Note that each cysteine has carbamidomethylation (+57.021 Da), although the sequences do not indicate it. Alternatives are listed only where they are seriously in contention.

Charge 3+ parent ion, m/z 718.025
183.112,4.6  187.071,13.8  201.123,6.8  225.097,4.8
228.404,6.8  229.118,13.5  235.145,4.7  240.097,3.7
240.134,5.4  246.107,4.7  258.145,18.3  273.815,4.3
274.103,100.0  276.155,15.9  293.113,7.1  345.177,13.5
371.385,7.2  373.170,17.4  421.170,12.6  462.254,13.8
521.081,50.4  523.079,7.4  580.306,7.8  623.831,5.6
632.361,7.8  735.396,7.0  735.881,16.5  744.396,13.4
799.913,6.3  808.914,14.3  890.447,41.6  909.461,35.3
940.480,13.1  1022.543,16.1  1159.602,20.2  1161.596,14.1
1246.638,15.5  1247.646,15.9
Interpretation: SGEVYEQLSHLGGYGLSVEK
ID confidence: 99%
Chemical formula: C95H146N24O33 | Bonds covered: 11 of 19 | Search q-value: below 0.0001 | Protein's organism: Caulobacter vibrioides | Observed mass: 2151.053 Da
Ion assignments:
ion	m/z
y2	276.155
y4	462.254
y6	632.361
y9	909.461
y10	1022.543
y11	1159.602
y11++	580.306
y12	1246.638
y12++	623.831
y14++	744.396
y15++	808.914
y16++	890.447
b3	274.103
b4	373.170
y2-H2O	258.145
y14-H2O++	735.396
y14-NH3++	735.881
y15-H2O++	799.913
a3	246.107
a4	345.177
int LS-H2O	183.112
int GE	187.071
int LS	201.123
int SH	225.097
int EV	229.118
int YE	293.113
int YEQ	421.170
y12 13C	1247.646

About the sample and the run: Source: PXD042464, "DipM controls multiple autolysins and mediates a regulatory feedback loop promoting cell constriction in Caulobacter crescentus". The material is from Caulobacter vibrioides. The sample: strain: NA1000 derivative; material: cells; extract: anti-FLAG co-immunoprecipitation after formaldehyde crosslinking. Proteins were digested with trypsin. The measurements used Q Exactive Plus as the mass spectrometer and HCD for fragmentation.